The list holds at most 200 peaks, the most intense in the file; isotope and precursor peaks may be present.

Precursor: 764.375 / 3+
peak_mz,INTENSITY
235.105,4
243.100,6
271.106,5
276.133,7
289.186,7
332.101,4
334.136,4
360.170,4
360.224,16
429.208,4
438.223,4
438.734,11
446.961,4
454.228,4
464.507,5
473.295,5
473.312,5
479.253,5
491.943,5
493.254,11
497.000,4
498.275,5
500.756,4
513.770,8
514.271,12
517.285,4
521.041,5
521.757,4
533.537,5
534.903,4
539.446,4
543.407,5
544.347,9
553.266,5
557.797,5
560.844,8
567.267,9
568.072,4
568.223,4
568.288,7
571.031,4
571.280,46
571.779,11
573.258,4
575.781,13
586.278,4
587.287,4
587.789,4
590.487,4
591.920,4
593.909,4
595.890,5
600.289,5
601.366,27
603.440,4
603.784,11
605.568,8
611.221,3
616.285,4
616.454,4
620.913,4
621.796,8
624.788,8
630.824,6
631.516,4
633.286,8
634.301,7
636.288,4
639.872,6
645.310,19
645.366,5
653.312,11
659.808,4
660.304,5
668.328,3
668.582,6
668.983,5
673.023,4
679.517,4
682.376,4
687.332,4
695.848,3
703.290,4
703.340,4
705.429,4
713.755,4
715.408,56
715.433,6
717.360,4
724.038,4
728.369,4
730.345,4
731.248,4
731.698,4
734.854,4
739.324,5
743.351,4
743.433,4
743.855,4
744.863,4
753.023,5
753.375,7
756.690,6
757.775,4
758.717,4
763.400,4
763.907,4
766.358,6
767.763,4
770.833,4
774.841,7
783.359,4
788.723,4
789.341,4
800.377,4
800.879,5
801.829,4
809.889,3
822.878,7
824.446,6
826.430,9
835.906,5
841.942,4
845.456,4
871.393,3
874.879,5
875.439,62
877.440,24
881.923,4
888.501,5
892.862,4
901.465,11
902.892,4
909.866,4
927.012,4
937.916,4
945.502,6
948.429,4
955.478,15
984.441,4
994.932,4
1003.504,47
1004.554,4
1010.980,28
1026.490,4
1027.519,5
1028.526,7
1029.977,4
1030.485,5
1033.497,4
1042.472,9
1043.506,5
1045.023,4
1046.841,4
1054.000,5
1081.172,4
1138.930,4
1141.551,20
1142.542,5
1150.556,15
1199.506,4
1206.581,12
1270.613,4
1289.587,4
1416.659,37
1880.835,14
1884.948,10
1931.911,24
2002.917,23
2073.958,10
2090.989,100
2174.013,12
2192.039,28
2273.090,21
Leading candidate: VTASDRPDLADFQC[Carbamidomethyl]NGALAAAK
Reliability: 99%
Elemental formula: C96H155N29O34S | Theoretical neutral mass: 2290.1012 Da | Matched intensity: 45% | Bond coverage: 14 of 21 | Protein match: Arginine--tRNA ligase (argS, B8H4W0) | Organism: Caulobacter vibrioides | Observed mass: 2290.103 Da
Explained peaks: 276.133 is int. FQ, 289.186 is y3, 332.101 is int. C[Carbamidomethyl]NG, 360.224 is y4, 438.223 is y9^2, 473.312 is y5, 513.770 is b10^2, 544.347 is y6, 567.267 is y11-NH3^2, 571.280 is b11^2, 571.779 is b11^2 iso1, 575.781 is y11^2, 601.366 is y7, 624.788 is y12-NH3^2, 636.288 is b12-NH3^2, 659.808 is y13-H2O^2, 660.304 is y13-NH3^2, 715.408 is y8, 822.878 is y16-NH3^2, 875.439 is y9, 955.478 is b9, 1003.504 is y10, 1141.551 is b11, 1150.556 is y11, 1270.613 is b12-H2O, 1416.659 is b13, 1931.911 is b18, 2002.917 is b19, 2073.958 is b20, 2090.989 is y20, 2174.013 is y21-H2O, 2192.039 is y21

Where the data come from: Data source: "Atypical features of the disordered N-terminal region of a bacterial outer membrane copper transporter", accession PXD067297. Sample origin: Caulobacter vibrioides NA1000. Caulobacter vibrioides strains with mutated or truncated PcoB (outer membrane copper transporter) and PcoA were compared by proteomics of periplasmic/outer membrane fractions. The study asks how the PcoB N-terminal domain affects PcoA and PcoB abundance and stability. Sample conditions: strain: NA1000; medium: PYE. The proteins were cleaved with trypsin. Tandem mass spectra were obtained on timsTOF Pro.